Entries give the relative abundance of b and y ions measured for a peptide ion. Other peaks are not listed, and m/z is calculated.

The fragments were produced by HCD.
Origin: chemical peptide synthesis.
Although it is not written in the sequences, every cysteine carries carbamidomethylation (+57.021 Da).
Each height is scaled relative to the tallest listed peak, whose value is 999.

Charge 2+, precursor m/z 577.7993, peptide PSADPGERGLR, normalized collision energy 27
175.119 , 16 (y(1))
185.092 , 5 (b(2))
256.129 , 3 (b(3))
345.224 , 5 (y(3))
371.156 , 89 (b(4))
392.725 , 999 (y(7)++)
485.757 , 4 (y(9)++)
490.743 , 2 (b(10)++)
501.326 , 13 (y(4))
529.273 , 6 (y(10)++)
654.273 , 10 (b(7))
784.442 , 68 (y(7))
810.374 , 2 (b(8))
980.480 , 10 (b(10))

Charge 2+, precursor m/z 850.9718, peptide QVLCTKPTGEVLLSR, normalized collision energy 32
175.119 , 69 (y(1))
228.134 , 173 (b(2))
262.151 , 45 (y(2))
341.218 , 89 (b(3))
375.235 , 24 (y(3))
486.280 , 12 (y(9)++)
488.319 , 32 (y(4))
501.249 , 34 (b(4))
550.327 , 48 (y(10)++)
587.388 , 45 (y(5))
600.851 , 13 (y(11)++)
602.297 , 14 (b(5))
680.866 , 96 (y(12)++)
716.430 , 13 (y(6))
737.408 , 182 (y(13)++)
773.452 , 35 (y(7))
786.943 , 22 (y(14)++)
874.499 , 41 (y(8))
971.552 , 999 (y(9))
1099.647 , 156 (y(10))
1200.695 , 178 (y(11))
1360.725 , 158 (y(12))
1473.809 , 108 (y(13))

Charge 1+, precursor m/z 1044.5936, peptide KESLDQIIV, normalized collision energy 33
258.145 , 171 (b(2))
345.177 , 111 (b(3))
458.261 , 222 (b(4))
573.288 , 675 (b(5))
701.346 , 513 (b(6))
814.430 , 999 (b(7))
927.515 , 423 (b(8))

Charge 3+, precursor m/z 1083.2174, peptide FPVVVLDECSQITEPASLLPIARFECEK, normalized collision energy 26
147.113 , 34 (y(1))
245.128 , 273 (b(2))
276.155 , 12 (y(2))
344.197 , 400 (b(3))
434.703 , 9 (y(6)++)
436.186 , 57 (y(3))
443.265 , 490 (b(4))
542.334 , 343 (b(5))
565.229 , 11 (y(4))
575.290 , 310 (y(9)++)
631.832 , 89 (y(10)++)
655.418 , 199 (b(6))
688.374 , 32 (y(11)++)
712.297 , 13 (y(5))
731.890 , 49 (y(12)++)
770.445 , 150 (b(7))
815.935 , 515 (y(14)++)
868.398 , 30 (y(6))
880.456 , 136 (y(15)++)
899.487 , 78 (b(8))
930.980 , 296 (y(16)++)
939.435 , 44 (y(7))
987.522 , 163 (y(17)++)
1051.551 , 115 (y(18)++)
1052.519 , 41 (y(8))
1059.518 , 74 (b(9))
1095.067 , 195 (y(19)++)
1146.550 , 17 (b(10))
1149.572 , 500 (y(9))
1175.083 , 335 (y(20)++)
1239.604 , 377 (y(21)++)
1262.656 , 114 (y(10))
1274.609 , 109 (b(11))
1297.117 , 811 (y(22)++)
1353.659 , 999 (y(23)++)
1375.740 , 40 (y(11))
1387.693 , 71 (b(12))
1403.193 , 769 (y(24)++)
1452.728 , 495 (y(25)++)
1462.772 , 62 (y(12))
1488.740 , 15 (b(13))
1502.262 , 277 (y(26)++)
1550.788 , 37 (y(27)++)
1551.270 , 47 (b(27)++)
1617.783 , 87 (b(14))
1630.862 , 229 (y(14))
1860.952 , 46 (y(16))

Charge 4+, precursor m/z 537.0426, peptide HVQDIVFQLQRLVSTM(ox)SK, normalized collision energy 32
147.113 , 172 (y(1))
234.145 , 96 (y(2))
237.135 , 184 (b(2))
297.156 , 30 (b(5)++)
365.193 , 80 (b(3))
381.180 , 38 (y(3))
420.224 , 23 (b(7)++)
469.260 , 27 (y(8)++)
480.220 , 827 (b(4))
482.228 , 43 (y(4))
533.290 , 175 (y(9)++)
555.314 , 38 (b(14)+++)
569.260 , 219 (y(5))
589.832 , 532 (y(10)++)
593.304 , 999 (b(5))
653.861 , 471 (y(11)++)
692.373 , 547 (b(6))
727.395 , 959 (y(12)++)
739.417 , 33 (b(12)++)
776.929 , 218 (y(13)++)
832.468 , 31 (b(14)++)
839.441 , 42 (b(7))

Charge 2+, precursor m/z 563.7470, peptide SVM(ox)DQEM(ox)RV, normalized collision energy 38
187.108 , 999 (b(2))
274.187 , 307 (y(2))
334.143 , 173 (b(3))
421.223 , 383 (y(3))
550.265 , 567 (y(4))
678.324 , 547 (y(5))
793.351 , 898 (y(6))
940.386 , 566 (y(7))